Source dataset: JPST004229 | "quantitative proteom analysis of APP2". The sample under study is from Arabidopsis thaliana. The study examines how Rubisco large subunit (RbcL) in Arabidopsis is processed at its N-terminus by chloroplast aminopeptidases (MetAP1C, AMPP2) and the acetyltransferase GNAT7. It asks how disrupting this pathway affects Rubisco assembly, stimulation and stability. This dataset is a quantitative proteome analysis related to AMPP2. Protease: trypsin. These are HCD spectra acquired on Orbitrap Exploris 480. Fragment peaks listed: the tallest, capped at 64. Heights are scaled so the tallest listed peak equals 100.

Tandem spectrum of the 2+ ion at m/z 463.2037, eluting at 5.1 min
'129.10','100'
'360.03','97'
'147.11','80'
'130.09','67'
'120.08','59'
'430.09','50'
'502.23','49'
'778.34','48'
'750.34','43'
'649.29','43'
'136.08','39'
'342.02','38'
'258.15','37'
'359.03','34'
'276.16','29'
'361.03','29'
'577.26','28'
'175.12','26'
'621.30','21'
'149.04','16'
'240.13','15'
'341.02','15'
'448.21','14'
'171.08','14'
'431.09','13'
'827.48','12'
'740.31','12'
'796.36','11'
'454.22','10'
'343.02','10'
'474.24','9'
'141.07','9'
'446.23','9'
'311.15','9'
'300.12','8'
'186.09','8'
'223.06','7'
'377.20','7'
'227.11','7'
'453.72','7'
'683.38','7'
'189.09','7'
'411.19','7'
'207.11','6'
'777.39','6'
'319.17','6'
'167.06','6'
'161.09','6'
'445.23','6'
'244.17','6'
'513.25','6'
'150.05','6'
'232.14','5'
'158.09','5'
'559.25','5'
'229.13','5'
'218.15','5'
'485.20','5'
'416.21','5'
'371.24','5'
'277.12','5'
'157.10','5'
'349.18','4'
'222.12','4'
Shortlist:
  GGAYEESGR (0.90)
Chemical formula: C37H56N12O16 | Calculated monoisotopic mass: 924.3937 Da | Mass error: -0.9 ppm | Share of listed intensity explained: 11% | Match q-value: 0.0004 | Observed mass: 924.393 Da | Residues the ladder does not order: G1-A3
Marked peaks:
- imm(Y), 136.08
- a_3, 158.09
- y_1, 175.12
- b_3, 186.09
- y_2, 232.14
- y_3, 319.17
- y_4, 448.21
- y_5-H2O, 559.25
- y_5, 577.26